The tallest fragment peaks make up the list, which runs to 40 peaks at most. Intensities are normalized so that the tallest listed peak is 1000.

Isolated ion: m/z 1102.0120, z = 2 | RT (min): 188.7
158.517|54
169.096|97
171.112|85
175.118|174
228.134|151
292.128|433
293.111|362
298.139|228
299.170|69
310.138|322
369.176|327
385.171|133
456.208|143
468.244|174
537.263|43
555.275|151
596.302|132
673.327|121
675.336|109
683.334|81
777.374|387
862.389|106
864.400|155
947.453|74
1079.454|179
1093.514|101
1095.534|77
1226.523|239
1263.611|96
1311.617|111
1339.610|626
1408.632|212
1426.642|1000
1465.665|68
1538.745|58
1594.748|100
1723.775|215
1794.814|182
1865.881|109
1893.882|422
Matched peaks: y_2 +QY (310.14); y_7 (777.37); y_8 +S (864.40); b_9 (1079.45); b_10 +F (1226.52); b_11 +L (1339.61); b_12 +S (1426.64); b_14 +PA (1594.75); b_15 +E (1723.78); b_15^2+ (862.39); b_16 +A (1794.81); b_17 +V (1893.88); b_17^2+ (947.45); y_2-H2O (292.13); y_2-NH3 (293.11); b_12-H2O (1408.63); a_11 (1311.62); a_17 (1865.88); PA internal (169.10); AV internal (171.11); VQ internal (228.13); PAE internal (298.14); AVQ internal (299.17); PAEA internal (369.18); SPAE internal (385.17); PAEAV internal (468.24); PAEAVQ internal (596.30)
Likeliest peptide: IAEDTDRDYFLSPAEAVQY
Estimated confidence: 0.90
Modified residues: none | Molecular formula: C98H143N23O35 | Theoretical neutral mass: 2202.0117 Da | Precursor mass error: -1.0 ppm | Termini: one end was not made by the enzyme | Order taken from the database: I1-Y9, P13-A14, Q18-Y19

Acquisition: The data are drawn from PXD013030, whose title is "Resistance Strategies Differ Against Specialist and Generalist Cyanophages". Conditions of this sample: organism: Synechococcus; treatment: cyanophage infection. The enzyme used for digestion was trypsin. How were the spectra acquired? On Q Exactive, using HCD.